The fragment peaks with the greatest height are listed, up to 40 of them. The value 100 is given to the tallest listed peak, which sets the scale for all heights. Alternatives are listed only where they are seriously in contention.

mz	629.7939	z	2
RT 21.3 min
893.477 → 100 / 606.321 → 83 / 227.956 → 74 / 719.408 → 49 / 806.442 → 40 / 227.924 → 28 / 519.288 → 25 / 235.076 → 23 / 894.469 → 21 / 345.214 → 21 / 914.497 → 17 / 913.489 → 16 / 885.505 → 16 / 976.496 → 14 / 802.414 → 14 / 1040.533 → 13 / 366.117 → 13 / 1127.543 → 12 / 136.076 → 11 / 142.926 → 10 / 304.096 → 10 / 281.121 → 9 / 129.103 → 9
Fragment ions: 519.288 y5 | 606.321 y6 +S | 719.408 y7 +I | 806.442 y8 +S | 893.477 y9 +S | 235.076 b2 +M(ox)S | 366.117 b3 +M
Best candidate: M(ox)SMSSISAATTR
ID confidence: 0.70
Could also be: MSM(ox)SSISAATTR 0.25
The site of the modification is ambiguous.
From protein: Serine/threonine-protein kinase 32C (Stk32c, A0AAX6NWU2) | Position in protein: 68-79 | Measured neutral mass: 1257.573 Da

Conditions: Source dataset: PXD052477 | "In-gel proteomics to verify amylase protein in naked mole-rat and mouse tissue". The study's record names Mus musculus and Heterocephalus glaber. The sample: extract: in-gel tryptic digest. The protease used was trypsin. Instrument: Orbitrap Exploris 480 (fragmentation by HCD).